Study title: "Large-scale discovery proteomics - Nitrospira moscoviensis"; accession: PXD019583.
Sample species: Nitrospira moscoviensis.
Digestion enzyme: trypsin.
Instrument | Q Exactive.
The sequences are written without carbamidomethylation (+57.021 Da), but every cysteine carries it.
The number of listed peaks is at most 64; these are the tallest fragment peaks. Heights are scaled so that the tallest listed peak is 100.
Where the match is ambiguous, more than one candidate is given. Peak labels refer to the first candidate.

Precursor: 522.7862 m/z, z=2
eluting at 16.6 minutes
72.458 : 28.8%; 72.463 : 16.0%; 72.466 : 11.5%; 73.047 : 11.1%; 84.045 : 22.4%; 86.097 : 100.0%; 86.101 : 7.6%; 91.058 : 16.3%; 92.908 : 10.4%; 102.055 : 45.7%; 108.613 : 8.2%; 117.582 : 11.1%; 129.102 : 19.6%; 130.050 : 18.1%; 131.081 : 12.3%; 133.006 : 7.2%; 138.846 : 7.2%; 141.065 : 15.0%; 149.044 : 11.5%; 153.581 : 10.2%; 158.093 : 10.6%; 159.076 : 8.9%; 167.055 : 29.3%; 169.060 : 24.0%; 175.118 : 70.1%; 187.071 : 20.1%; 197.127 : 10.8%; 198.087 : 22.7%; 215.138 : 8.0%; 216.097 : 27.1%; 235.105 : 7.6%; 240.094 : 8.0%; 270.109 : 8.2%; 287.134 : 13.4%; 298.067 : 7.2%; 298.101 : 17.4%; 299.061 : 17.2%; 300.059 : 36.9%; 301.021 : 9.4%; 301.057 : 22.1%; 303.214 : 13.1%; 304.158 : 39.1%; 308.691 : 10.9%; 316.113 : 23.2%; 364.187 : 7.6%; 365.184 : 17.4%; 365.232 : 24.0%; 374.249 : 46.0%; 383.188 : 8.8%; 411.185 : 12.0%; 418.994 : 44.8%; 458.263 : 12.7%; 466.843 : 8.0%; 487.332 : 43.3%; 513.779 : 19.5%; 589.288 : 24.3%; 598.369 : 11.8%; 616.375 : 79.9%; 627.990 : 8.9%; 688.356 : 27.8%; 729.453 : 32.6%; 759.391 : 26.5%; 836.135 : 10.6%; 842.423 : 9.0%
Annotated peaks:
175.118 → y1 +R
303.214 → y2 +K
374.249 → y3 +A
487.332 → y4 +I
616.375 → y5 +E
308.691 → y5^2
729.453 → y6 +I
365.232 → y6^2
458.263 → y8^2 +GE
187.071 → b2 +EG
316.113 → b3 +E
158.093 → y1-NH3
598.369 → y5-H2O
169.060 → b2-H2O
298.101 → b3-H2O
411.185 → b4-H2O
102.055 → a1
159.076 → a2
513.779 → precursor-H2O^2
84.045 → Imm-E-H2O
86.097 → Imm-L/I
Suggested sequence: EGEIEIAKR
Est. probability: 99%
Theoretical neutral mass: 1043.5611 Da
Precursor mass error: -3.1 ppm
Share of listed intensity explained: 49%
Cleavages seen: 8 of 8
From protein: RNA polymerase sigma factor SigA (rpoD, A0A0K2G9K6)
Protein positions: 123-131
Protein's organism: Nitrospira moscoviensis
Observed mass: 1043.558 Da
Order taken from the database: none